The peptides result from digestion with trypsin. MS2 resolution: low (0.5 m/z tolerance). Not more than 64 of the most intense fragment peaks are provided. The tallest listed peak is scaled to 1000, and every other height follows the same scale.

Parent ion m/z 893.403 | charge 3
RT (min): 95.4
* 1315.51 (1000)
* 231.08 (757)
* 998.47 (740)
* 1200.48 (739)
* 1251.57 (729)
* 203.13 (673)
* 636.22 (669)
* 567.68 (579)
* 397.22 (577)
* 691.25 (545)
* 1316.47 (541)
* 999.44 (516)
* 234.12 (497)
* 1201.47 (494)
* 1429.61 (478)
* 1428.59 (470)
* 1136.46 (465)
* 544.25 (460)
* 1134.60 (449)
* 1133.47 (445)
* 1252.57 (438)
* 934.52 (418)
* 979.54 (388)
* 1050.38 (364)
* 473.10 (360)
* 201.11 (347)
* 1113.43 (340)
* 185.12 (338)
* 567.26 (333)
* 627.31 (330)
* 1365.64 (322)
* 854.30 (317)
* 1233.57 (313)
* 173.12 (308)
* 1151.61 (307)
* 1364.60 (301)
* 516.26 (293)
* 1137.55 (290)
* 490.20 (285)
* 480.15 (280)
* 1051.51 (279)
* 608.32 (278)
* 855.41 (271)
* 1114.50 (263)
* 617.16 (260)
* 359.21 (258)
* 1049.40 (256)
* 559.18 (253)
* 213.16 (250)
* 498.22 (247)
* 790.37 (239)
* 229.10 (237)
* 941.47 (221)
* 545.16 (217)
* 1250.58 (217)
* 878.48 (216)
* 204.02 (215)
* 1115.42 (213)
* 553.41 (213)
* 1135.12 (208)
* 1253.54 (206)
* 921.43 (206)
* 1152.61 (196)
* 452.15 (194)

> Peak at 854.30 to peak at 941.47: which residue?
That is a gap of 87.17, so it matches serine (S) (residue mass 87.03).

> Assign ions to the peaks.
m/z 234.12: y2 +SK
m/z 397.22: y3 +Y
m/z 544.25: y4 +M[Oxidation]
m/z 691.25: y5 +F
m/z 854.30: y6 +Y
m/z 941.47: y7 +S
m/z 998.47: y8 +G
m/z 1113.43: y9 +D
m/z 1200.48: y10 +S
m/z 1315.51: y11 +D
m/z 1428.59: y12 +L
m/z 231.08: b2 +TE
m/z 359.21: b3 +Q
m/z 473.10: b4 +N
m/z 636.22: b5 +Y
m/z 878.48: b7 +KN
m/z 979.54: b8 +T
m/z 490.20: b8 2+
m/z 1050.38: b9 +A
m/z 1151.61: b10 +T
m/z 1250.58: b11 +V
m/z 213.16: b2-H2O
m/z 1133.47: b10-H2O
m/z 203.13: a2
m/z 608.32: a5
m/z 545.16: y4 isotope
m/z 999.44: y8 isotope
m/z 1051.51: b9 isotope
m/z 1114.50: y9 isotope
m/z 1152.61: b10 isotope
m/z 1201.47: y10 isotope
m/z 1316.47: y11 isotope
m/z 1429.61: y12 isotope

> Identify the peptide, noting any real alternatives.
TEQNYKNTATVLDSDGSYFM[Oxidation]YSK [99%]

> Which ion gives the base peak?
You are looking at y11 at m/z 1315.51, which corresponds to the last 11 residues (DSDGSYFMYSK), charge 1+.

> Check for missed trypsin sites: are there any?
The count is 1, after K6.

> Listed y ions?
y2, y3, y4, y5, y6, y7, y8, y9, y10, y11 and y12.